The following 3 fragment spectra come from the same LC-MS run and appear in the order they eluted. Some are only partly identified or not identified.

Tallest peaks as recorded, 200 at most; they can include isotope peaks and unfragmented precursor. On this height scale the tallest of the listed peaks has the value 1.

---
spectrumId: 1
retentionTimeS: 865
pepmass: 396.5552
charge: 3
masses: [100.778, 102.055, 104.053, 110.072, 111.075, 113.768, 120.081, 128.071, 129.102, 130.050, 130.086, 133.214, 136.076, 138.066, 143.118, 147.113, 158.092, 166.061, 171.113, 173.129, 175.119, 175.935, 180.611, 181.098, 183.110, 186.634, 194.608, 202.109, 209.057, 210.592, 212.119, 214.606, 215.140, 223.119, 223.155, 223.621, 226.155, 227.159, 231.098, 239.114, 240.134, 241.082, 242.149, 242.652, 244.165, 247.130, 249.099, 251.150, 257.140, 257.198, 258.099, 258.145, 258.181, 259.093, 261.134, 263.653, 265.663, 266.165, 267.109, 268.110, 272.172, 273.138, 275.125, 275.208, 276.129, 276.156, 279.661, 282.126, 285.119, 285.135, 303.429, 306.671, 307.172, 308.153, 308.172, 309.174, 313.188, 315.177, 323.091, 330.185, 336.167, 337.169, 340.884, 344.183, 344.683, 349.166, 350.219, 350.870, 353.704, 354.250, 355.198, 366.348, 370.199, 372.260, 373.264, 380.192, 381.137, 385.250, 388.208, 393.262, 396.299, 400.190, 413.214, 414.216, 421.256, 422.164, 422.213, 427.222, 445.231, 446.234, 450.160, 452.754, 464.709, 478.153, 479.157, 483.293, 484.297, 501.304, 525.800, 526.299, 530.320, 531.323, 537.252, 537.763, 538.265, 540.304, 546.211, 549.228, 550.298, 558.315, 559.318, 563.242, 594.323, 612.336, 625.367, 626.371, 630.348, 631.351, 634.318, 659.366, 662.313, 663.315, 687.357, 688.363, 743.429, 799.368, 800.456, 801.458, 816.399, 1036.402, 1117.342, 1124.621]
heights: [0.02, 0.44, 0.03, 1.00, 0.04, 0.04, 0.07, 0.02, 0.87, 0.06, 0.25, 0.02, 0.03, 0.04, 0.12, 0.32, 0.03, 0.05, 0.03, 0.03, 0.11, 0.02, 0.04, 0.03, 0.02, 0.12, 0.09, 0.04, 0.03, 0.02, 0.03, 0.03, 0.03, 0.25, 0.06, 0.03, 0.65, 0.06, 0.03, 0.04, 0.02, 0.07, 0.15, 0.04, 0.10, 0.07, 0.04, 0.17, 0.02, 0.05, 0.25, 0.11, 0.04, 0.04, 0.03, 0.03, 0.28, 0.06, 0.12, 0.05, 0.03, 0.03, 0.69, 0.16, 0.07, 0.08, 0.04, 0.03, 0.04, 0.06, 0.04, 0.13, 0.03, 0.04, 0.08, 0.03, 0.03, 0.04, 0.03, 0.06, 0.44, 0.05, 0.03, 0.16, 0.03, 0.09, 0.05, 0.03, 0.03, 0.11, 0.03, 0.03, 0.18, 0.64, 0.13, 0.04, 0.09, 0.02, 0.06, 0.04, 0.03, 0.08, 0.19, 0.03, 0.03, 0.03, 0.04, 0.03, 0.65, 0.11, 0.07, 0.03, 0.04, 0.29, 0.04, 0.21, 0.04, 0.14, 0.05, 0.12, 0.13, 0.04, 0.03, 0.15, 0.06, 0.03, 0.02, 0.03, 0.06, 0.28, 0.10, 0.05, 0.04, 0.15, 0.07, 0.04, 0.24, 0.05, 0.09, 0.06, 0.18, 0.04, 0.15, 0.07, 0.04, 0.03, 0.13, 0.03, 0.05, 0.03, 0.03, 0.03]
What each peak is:
  110.072 imm. H
  129.102 y1-H2O
  275.125 b2
  226.155 PK internal
  445.231 b4
  372.260 y3
  102.055 imm. E
  147.113 y1
  558.315 b5
  223.119 b4++
  130.086 y1-NH3
  630.348 y5
  483.293 y4-H2O
  370.199 b3-H2O
  251.150 HL internal
  275.208 y2
  344.183 b6++
  687.357 b6
  242.149 y4-H2O++
  612.336 y5-H2O
  501.304 y4
  800.456 y7
  530.320 a5
  373.264 y3 M+1
  306.671 y5-H2O++
  143.118 LG-CO internal
  186.634 y3++
  446.234 b4 M+1
  354.250 y3-H2O
  559.318 b5 M+1
  194.608 b3++
  308.172 HLG internal
  247.130 a2
  276.129 b2 M+1
  241.082 EE-H2O internal
  688.363 b6 M+1
  223.155 HL-CO internal
  388.208 b3
  227.159 PK internal M+1
  659.366 a6
  525.800 y9++
  631.351 y5 M+1
  257.198 y2-H2O
  816.399 b7
  111.075 imm. H M+1
  259.093 EE internal
  743.429 y6
  484.297 y4-H2O M+1
  279.661 b5++
  258.181 y2-NH3
  138.066 b2++
  242.652 y4-H2O++ M+1
  531.323 a5 M+1
  801.458 y7 M+1
  344.683 b6++ M+1
  223.621 b4++ M+1
  427.222 b4-H2O
  421.256 HLGL internal
  307.172 y5-H2O++ M+1
  540.304 b5-H2O
  350.870 y9+++
  355.198 EPK internal
  309.174 HLG internal M+1
  231.098 EE-CO internal
  171.113 LG internal
Possible identities:
#1 HHLGLEEPKK | 99%

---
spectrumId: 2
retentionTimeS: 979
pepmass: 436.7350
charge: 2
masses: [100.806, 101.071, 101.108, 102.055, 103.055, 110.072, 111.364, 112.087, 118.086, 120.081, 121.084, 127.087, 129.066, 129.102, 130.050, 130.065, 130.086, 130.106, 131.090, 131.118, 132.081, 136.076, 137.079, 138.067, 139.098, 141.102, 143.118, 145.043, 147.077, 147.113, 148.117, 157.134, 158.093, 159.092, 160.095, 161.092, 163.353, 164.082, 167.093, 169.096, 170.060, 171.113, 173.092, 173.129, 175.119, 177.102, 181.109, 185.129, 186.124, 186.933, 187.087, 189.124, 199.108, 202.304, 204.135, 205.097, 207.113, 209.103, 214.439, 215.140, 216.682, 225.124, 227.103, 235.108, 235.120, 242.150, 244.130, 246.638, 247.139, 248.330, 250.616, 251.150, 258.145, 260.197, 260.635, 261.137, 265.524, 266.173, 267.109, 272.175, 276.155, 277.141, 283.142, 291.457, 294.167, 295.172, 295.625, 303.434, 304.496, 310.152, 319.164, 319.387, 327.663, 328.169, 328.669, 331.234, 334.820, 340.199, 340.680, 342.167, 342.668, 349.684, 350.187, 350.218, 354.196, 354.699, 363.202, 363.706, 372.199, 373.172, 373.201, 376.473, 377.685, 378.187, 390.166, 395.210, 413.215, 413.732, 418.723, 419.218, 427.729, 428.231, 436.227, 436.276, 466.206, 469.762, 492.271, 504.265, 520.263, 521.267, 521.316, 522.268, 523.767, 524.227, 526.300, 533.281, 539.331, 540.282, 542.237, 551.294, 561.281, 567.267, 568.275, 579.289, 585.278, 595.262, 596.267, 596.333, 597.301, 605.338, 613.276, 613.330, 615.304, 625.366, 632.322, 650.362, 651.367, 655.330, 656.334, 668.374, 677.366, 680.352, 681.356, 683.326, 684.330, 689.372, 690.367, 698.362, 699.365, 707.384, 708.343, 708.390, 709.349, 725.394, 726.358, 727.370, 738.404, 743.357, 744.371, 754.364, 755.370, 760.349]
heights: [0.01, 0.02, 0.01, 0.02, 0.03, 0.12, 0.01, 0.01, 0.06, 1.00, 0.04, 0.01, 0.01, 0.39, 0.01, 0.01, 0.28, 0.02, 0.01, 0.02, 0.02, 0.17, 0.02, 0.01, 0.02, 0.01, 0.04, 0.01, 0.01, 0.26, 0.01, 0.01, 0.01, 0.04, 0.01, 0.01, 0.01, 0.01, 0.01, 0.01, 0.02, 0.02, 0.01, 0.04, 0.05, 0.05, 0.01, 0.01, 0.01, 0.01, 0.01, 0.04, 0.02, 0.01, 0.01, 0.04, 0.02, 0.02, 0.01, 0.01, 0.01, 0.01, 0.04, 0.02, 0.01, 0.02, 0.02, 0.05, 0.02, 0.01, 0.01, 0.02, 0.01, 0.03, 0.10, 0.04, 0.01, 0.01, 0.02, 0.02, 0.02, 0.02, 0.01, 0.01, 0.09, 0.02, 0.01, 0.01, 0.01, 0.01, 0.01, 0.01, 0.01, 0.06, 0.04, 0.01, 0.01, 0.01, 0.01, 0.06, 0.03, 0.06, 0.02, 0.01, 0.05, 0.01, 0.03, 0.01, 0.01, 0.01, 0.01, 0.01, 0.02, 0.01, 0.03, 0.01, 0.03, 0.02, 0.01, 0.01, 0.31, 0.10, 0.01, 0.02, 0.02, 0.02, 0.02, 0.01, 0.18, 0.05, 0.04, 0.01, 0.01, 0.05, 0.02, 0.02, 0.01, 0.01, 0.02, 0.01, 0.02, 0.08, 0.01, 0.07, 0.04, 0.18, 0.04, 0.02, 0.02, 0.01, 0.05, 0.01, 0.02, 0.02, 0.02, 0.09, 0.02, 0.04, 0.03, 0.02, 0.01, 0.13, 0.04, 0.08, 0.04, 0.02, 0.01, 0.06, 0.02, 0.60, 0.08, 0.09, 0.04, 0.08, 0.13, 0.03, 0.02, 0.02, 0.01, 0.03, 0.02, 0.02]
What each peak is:
  129.102 y1-H2O
  427.729 p-H2O++
  130.086 y1-NH3
  147.113 y1
  595.262 b5-H2O
  726.358 b6
  110.072 imm. H
  428.231 p-H2O++ M+1
  708.343 b6-H2O
  698.362 a6
  613.276 b5
  524.227 b4-H2O
  709.349 b6-H2O M+1
  596.267 b5-H2O M+1
  585.278 a5
  260.197 y2
  102.055 imm. E
  699.365 a6 M+1
  542.237 b4
  258.145 b2
  331.234 y3
  131.090 y1-NH3 M+1
  744.371 y6
  148.117 y1 M+1
  101.108 a1
Possible identities:
#1 KEHM(+15.99)ALK | 40%
#2 KEHM(+15.99)AIK | 40%
#3 EKHM(+15.99)ALK | 5%

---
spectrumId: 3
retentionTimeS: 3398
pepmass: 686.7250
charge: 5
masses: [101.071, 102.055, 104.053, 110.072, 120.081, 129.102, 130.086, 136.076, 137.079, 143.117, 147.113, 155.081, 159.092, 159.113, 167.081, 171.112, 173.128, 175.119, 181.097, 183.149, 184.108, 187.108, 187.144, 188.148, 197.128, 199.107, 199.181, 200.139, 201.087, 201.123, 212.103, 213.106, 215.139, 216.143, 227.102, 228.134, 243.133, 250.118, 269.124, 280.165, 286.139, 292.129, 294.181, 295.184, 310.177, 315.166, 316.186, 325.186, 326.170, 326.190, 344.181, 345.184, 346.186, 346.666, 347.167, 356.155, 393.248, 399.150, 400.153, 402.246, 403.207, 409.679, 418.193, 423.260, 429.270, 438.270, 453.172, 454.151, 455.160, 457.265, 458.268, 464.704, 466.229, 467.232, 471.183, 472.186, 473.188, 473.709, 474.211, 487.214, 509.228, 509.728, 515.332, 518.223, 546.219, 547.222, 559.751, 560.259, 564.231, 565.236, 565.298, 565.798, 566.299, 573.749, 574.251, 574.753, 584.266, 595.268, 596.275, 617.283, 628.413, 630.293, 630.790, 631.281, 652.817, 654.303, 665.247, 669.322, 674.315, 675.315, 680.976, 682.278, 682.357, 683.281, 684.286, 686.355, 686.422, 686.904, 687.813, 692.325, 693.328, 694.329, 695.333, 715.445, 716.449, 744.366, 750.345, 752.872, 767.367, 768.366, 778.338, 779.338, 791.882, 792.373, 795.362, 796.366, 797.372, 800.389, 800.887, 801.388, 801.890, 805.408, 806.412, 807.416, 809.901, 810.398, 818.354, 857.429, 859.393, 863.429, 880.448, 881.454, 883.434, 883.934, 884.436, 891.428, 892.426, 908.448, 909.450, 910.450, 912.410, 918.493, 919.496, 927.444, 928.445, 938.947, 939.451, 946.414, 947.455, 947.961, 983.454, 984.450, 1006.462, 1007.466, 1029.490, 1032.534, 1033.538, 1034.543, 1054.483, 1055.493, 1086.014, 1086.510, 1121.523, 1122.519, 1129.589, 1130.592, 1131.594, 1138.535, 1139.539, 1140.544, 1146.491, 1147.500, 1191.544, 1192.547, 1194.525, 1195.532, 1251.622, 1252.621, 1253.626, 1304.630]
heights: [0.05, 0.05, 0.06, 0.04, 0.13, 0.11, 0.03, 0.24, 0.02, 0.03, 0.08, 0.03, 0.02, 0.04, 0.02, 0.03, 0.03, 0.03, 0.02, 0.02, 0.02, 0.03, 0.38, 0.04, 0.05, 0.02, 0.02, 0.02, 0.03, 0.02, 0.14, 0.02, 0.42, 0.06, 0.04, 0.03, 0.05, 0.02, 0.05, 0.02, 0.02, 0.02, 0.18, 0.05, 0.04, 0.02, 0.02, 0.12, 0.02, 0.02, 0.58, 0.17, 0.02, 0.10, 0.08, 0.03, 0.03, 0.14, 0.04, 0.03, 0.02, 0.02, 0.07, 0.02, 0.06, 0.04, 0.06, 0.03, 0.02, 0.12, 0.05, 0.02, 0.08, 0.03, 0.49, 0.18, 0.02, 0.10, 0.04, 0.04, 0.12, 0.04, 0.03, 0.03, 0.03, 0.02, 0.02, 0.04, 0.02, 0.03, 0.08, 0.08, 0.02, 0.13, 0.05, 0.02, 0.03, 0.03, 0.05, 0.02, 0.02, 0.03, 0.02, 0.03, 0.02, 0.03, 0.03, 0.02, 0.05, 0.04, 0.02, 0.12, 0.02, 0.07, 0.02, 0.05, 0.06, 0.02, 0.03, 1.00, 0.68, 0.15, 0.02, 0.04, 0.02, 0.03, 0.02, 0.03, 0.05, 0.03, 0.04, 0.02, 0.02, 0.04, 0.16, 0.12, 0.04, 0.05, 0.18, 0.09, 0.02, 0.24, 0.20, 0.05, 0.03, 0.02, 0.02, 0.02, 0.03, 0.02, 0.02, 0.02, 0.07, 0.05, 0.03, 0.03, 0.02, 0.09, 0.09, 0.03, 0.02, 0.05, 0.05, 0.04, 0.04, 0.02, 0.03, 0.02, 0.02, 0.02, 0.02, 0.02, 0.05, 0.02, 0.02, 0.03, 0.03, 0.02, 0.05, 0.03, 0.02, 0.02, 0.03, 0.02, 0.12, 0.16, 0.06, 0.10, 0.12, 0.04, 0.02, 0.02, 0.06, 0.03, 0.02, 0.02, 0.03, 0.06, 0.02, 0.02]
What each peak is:
  136.076 imm. Y
  800.887 y14-H2O++
  120.081 imm. F
  573.749 b12++
  509.228 b11++
  129.102 y1-H2O
  473.709 b10++
  801.388 y14-H2O++ M+1
  909.450 y24+++
  147.113 y1
  883.434 y15++
  104.053 imm. M
  1191.544 y10
  574.251 b12++ M+1
  883.934 y15++ M+1
  101.071 imm. Q
  1054.483 y9
  102.055 imm. E
  596.275 y10++
  474.211 b10++ M+1
  560.259 b5
  509.728 b11++ M+1
  110.072 imm. H
  310.177 y2
  939.451 y16-NH3++ M+1
  130.086 y1-NH3
  630.293 b13++
  884.436 y15++ M+2
  809.901 y14++
  1055.493 y9 M+1
  1192.547 y10 M+1
  565.236 b12-NH3++
  752.872 y13++
  744.366 y13-NH3++
  938.947 y16-NH3++
  983.454 y8
  617.283 b6
  801.890 y14-H2O++ M+2
  810.398 y14++ M+1
  574.753 b12++ M+2
  1146.491 b12
  946.414 b10
  682.357 y5
  137.079 imm. Y M+1
  912.410 y7
  1304.630 y11
  818.354 b9
  947.961 y16++ M+1
  464.704 b10-H2O++
  652.817 y11++
  1086.510 y18++ M+1
  947.455 y16++
  423.260 y3
  409.679 b9++
  1147.500 b12 M+1
  1086.014 y18++
  984.450 y8 M+1
  630.790 b13++ M+1
Possible identities:
#1 GHHEVGSGGQAEINYQFNSLLHAADDMQLYK | 99%
Probably co-isolated: TLEIPGNSDPNIIPEGDFK [z=3] - b2 215.139, y2 294.181, b3 344.181, b4 457.265, y4 466.229, y6 692.325, y7 805.408, y8 918.493, b9 927.444, y9 1032.534, y10 1129.589, b11 1138.535, b12 1251.622

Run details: Species listed for the study: Homo sapiens and Mycobacterium tuberculosis H37Rv. Recorded for this sample: material: exhaled breath condensate; extract: total protein, trypsin digest. The digestion used trypsin. For these measurements the instrument was Q Exactive HF-X.